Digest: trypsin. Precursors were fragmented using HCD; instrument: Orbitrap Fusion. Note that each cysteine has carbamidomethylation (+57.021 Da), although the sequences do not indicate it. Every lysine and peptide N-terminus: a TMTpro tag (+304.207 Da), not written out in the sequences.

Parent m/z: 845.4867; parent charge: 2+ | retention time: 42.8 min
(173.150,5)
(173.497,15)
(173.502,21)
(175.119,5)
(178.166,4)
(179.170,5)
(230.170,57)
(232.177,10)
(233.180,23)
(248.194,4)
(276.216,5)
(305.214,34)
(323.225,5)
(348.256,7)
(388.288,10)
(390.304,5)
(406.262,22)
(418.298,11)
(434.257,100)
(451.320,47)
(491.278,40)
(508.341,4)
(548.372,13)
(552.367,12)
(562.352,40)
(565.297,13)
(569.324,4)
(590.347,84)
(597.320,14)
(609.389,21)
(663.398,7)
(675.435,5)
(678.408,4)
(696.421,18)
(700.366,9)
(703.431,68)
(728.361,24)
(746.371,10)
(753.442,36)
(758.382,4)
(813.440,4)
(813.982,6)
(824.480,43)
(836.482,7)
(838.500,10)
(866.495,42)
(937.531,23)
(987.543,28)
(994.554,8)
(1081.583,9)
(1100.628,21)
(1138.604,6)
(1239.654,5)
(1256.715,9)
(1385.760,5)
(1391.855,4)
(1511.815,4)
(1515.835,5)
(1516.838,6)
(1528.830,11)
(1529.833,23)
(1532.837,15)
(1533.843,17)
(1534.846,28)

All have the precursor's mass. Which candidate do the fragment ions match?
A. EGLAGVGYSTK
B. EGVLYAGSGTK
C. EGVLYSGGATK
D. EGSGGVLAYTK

Option B, EGVLYAGSGTK. Count the b and y ions that match: 7 for A, 19 for B, 13 for C and 7 for D.

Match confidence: very high, 99%
Peak labels:
434.26: b1
590.35: b3
703.43: b4
451.32: y1
824.48: y6
866.50: b5
562.35: a3
491.28: b2
753.44: y5
305.21: tag ion
987.54: y7
937.53: b6
406.26: a1
1100.63: y8
609.39: y3
696.42: y4
552.37: y2
838.50: a5
1256.72: y10
1081.58: b8
994.55: b7
836.48: prec-H2O^2+
1138.60: b9
675.44: a4
1239.65: b10
678.41: y4-H2O